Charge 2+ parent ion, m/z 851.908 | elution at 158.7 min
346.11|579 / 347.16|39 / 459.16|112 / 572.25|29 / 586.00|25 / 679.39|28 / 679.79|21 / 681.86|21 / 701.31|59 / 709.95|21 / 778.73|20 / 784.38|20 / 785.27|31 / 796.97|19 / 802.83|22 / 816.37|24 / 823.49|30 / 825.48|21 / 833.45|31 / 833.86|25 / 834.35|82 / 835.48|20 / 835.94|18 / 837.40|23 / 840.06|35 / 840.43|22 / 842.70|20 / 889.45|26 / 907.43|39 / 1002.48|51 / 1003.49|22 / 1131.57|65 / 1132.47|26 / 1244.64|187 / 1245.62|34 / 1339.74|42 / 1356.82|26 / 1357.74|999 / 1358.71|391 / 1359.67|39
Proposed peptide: IDGVEDM(+15.99)LLELLPDD
Confidence: 90%
Modifications: oxidation on M7 | Molecular formula: C73H119N15O29S | Monoisotopic mass: 1701.8019 Da | Taxon: Homo sapiens | Observed mass: 1701.801 Da
Fragment matches:
346.11: y3
459.16: y4
572.25: y5
701.31: y6
889.45: b8
1002.48: b9
1003.49: b9 isotope
1131.57: b10
1132.47: b10 isotope
1244.64: b11
1245.62: b11 isotope
1339.74: b12-H2O
1357.74: b12
1358.71: b12 isotope

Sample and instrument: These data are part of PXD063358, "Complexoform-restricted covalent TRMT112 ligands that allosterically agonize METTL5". Species sampled: Homo sapiens. Recorded for this sample: strain: Ramos; material: cells; extract: streptavidin enrichment of probe-labelled proteins (protein-directed ABPP); method: TMT multiplex, MS3, Orbitrap; multiplexed conditions: DMSO or competitors FWG-1A, FWG-1B, FWG-2A, FWG-2B (50 µM, 3 h) followed by alkyne probes FWG-3A, FWG-3B, FWG-4A, FWG-4B (10 µM, 1 h); fraction: 03. The proteins had been digested by trypsin. MS/MS fragmentation: CID. Fragment tolerance: 0.5 m/z.